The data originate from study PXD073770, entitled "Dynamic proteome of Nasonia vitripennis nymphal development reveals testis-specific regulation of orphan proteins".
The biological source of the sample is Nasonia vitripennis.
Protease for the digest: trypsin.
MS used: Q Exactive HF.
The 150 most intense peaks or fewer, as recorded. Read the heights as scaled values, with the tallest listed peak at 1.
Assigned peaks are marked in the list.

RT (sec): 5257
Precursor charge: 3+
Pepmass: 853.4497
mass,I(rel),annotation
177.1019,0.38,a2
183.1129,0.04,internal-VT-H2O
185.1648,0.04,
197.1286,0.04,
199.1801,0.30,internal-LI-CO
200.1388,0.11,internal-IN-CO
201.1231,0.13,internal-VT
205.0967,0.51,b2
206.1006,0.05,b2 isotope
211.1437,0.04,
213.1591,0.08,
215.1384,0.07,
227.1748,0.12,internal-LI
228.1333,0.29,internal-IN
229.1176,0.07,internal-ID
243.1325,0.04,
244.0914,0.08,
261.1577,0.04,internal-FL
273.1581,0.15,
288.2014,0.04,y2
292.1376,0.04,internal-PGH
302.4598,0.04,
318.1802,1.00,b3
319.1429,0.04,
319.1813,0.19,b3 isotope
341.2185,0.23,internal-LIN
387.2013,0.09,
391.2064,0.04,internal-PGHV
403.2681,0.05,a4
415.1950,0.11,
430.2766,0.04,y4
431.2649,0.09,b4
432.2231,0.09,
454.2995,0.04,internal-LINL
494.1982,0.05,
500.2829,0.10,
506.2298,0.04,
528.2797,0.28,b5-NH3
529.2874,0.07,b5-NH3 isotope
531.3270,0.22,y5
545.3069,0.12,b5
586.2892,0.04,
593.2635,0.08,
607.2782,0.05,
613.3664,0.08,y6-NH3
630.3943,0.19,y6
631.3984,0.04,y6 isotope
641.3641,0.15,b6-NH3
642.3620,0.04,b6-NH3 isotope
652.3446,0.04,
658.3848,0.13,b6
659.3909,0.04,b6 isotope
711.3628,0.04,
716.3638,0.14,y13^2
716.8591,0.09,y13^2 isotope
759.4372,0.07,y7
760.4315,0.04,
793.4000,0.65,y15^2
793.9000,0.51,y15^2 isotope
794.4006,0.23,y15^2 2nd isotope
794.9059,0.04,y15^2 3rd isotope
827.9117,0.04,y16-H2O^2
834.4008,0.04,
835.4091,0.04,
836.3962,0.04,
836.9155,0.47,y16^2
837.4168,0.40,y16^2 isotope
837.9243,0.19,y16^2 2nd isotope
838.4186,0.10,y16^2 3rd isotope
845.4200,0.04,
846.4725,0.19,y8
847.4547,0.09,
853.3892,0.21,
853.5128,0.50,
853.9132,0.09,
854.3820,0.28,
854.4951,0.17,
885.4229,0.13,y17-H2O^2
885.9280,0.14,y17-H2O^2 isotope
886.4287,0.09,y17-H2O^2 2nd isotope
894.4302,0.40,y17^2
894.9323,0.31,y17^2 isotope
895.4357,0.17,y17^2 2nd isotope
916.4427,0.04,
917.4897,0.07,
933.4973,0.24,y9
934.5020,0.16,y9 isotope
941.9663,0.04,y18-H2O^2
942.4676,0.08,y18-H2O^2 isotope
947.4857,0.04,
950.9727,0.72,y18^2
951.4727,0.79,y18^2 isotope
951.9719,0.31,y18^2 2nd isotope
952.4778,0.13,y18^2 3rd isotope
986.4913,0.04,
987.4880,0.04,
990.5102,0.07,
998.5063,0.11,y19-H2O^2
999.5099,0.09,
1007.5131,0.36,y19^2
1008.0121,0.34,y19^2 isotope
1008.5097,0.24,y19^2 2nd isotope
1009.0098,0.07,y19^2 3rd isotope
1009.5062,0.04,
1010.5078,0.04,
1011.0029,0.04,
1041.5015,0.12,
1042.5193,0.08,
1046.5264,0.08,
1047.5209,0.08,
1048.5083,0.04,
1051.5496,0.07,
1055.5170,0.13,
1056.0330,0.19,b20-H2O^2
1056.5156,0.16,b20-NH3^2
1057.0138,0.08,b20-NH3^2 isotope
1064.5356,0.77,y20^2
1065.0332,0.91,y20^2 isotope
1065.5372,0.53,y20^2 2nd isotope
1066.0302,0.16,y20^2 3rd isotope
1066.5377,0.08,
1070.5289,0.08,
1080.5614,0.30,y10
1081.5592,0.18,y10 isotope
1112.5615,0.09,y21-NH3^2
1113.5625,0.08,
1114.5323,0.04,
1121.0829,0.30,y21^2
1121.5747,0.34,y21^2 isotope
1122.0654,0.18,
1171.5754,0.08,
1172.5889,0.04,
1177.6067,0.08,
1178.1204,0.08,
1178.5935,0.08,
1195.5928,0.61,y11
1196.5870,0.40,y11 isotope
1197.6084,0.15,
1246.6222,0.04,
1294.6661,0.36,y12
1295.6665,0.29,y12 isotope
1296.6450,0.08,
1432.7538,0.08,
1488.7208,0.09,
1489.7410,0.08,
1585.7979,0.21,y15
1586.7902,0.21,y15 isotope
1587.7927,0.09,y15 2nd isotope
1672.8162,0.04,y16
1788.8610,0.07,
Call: GFLINLIDSPGHVDFSSEVTAALR - confident, 99%
Molecular formula: C115H180N30O36
Calculated monoisotopic mass: 2557.3177 Da
Precursor error: +3.8 ppm
Neutral mass: 2557.327 Da